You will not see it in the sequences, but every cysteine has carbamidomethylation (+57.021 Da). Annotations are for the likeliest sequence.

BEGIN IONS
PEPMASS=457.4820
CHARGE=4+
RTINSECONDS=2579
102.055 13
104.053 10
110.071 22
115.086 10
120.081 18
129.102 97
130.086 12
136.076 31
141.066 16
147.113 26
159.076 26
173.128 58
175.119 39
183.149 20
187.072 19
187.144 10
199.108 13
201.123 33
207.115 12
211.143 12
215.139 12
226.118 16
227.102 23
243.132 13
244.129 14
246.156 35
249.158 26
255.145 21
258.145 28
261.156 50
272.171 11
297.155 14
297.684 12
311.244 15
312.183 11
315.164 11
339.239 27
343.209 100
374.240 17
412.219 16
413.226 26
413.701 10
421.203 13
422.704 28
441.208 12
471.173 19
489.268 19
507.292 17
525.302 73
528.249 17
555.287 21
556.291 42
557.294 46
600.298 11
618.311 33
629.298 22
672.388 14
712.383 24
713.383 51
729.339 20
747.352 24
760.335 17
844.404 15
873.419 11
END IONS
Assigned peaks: 104.053 is immonium M, 110.071 is immonium H, 175.119 is y1, 207.115 is y3(2+), 413.226 is y3, 421.203 is b8(2+), 528.249 is y4, 629.298 is y5, 760.335 is y6, 873.419 is y7
Best candidate: NPIHNGHALLMTDTHR [0.90]
Mods: none
Molecular formula: C77H123N27O23S
Monoisotopic mass: 1825.9006 Da
Bonds covered: 7 of 15
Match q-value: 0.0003
Source protein: Uncharacterized protein (DPMN_027140, A0A9D4LU75)
Protein positions: 405-420
Precursor neutral mass: 1825.899 Da

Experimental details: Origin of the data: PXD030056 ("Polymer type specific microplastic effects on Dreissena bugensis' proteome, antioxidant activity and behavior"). The sample was prepared from Dreissena rostriformis bugensis. Cleavage enzyme: trypsin. Recorded on Q Exactive HF-X.